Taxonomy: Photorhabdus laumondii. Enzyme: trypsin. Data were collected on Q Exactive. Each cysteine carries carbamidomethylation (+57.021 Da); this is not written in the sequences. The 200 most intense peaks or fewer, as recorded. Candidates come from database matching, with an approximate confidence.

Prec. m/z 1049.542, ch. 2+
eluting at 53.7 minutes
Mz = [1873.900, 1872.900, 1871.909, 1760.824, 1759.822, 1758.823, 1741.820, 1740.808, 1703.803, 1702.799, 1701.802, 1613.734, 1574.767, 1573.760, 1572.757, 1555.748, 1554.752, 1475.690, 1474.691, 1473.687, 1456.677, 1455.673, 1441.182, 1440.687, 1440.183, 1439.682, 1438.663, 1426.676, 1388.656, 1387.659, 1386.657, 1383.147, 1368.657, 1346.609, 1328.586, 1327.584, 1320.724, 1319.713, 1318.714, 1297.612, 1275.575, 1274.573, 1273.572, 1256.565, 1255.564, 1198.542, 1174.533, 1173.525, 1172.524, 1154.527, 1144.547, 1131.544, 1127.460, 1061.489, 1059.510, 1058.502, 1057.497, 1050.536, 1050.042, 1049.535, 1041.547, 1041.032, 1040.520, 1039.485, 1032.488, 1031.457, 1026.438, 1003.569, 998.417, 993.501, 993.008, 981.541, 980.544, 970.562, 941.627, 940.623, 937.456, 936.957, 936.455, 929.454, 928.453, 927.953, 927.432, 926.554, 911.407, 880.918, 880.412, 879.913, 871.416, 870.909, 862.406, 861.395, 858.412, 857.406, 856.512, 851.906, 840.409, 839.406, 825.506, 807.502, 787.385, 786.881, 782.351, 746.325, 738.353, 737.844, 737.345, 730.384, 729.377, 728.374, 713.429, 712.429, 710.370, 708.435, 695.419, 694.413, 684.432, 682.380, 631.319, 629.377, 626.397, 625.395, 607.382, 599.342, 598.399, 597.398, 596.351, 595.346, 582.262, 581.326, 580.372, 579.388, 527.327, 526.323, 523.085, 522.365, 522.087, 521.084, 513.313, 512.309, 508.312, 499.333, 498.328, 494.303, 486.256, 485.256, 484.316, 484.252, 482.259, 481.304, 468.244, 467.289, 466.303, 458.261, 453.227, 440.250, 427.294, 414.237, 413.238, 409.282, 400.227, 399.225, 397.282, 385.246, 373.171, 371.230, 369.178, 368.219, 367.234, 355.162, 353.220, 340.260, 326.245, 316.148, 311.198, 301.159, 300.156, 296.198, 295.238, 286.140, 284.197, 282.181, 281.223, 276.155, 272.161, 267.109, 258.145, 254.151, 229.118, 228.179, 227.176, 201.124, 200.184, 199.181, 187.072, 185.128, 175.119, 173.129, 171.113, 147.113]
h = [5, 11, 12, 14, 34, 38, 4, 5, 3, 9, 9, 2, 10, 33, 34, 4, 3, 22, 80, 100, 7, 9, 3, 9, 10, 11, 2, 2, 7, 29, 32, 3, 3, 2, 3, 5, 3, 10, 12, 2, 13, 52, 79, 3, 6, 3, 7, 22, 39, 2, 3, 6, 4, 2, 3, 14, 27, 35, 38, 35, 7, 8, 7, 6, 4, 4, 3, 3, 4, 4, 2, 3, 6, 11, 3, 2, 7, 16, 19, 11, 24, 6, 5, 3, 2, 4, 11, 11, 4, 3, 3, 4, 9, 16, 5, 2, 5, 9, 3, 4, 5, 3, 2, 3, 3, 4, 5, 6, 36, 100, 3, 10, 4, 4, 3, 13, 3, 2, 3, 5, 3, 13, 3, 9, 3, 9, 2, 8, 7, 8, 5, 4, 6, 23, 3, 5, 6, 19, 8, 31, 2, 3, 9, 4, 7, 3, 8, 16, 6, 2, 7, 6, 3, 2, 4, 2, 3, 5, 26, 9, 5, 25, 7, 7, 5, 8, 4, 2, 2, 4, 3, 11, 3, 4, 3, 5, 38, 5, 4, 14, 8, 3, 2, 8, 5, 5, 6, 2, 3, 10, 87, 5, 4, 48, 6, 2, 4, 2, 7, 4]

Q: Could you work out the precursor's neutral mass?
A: 2097.069 Da, calculated as (m/z − 1.00728) × 2.

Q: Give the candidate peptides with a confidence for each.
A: ILIGEVSLTDEAEPFAHEK (prob. 0.99)

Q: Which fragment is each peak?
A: 1473.687 [y13], 728.374 [y6], 227.176 [b2], 1474.691 [y13 M+1], 1273.572 [y11], 1274.573 [y11 M+1], 199.181 [a2], 1172.524 [y10], 1758.823 [y16], 1050.042 [precursor²⁺ M+1], 300.156 [int(IGE)], 729.377 [y6 M+1], 1050.536 [precursor²⁺ M+2], 1049.535 [precursor²⁺], 1572.757 [y14], 1759.822 [y16 M+1], 1573.760 [y14 M+1], 1386.657 [y12], 1387.659 [y12 M+1], 1057.497 [y9], 413.238 [int(LIGE)], 399.225 [int(IGEV)], 928.453 [y8], 526.323 [b5], 1173.525 [y10 M+1], 1475.690 [y13 M+2], 936.455 [y17²⁺], 936.957 [y17²⁺ M+1], 484.252 [y4], 286.140 [int(GEV)], 1058.502 [y9 M+1], 1760.824 [y16 M+2], 694.413 [b7-H2O], 625.395 [b6], 1275.575 [y11 M+2], 1871.909 [y17], 340.260 [b3], 1872.900 [y17 M+1], 879.913 [y16²⁺], 929.454 [y8 M+1], 880.412 [y16²⁺ M+1], 712.429 [b7], 228.179 [b2 M+1], 1574.767 [y14 M+2], 597.398 [a6], 1702.799 [y15 M+1], 498.328 [a5], 1455.673 [y13-H2O], 839.406 [y7-H2O], 1701.802 [y15], 276.155 [y2], 284.197 [int(LIG)], 582.262 [int(PFAHE)], 1456.677 [y13-H2O M+1], 937.456 [y17²⁺ M+2], 1174.533 [y10 M+2], 397.282 [b4], 171.113 [int(IG)], 1388.656 [y12 M+2], 527.327 [b5 M+1], 1039.485 [y9-H2O], 187.072 [int(GE)], 1255.564 [y11-H2O], 258.145 [y2-H2O], 730.384 [y6 M+2], 1873.900 [y17 M+2], 301.159 [int(IGE) M+1], 414.237 [int(LIGE) M+1], 737.345 [y13²⁺], 201.124 [int(SL)], 267.109 [int(HE)], 787.385 [y14²⁺ M+1], 373.171 [int(GEVS)], 840.409 [y7-H2O M+1], 1740.808 [y16-H2O], 400.227 [int(IGEV) M+1], 880.918 [y16²⁺ M+2], 453.227 [int(PFAH)], 1555.748 [y14-H2O M+1], 807.502 [b8-H2O], 200.184 [a2 M+1], 316.148 [int(EVS)], 147.113 [y1], 737.844 [y13²⁺ M+1], 1741.820 [y16-H2O M+1], 871.416 [y16-H2O²⁺ M+1], 695.419 [b7-H2O M+1], 1059.510 [y9 M+2], 626.397 [b6 M+1], 1256.565 [y11-H2O M+1], 713.429 [b7 M+1], 786.881 [y14²⁺], 1703.803 [y15 M+2], 825.506 [b8], 1554.752 [y14-H2O], 229.118 [int(EV)], 607.382 [b6-H2O], 631.319 [y5], 684.432 [a7], 926.554 [b9], 499.333 [a5 M+1], 485.256 [y4 M+1], 738.353 [y13²⁺ M+2], 870.909 [y16-H2O²⁺], 598.399 [a6 M+1], 173.129 [int(SL-CO)], 508.312 [b5-H2O]

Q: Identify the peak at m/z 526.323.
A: m/z 526.323 is assigned as b5, that is, the first 5 residues (ILIGE), charge 1+.

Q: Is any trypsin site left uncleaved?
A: No, none.

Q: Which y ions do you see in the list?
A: y1, y2, y4, y5, y6, y8, y9, y10, y11, y12, y13, y14, y15, y16 and y17.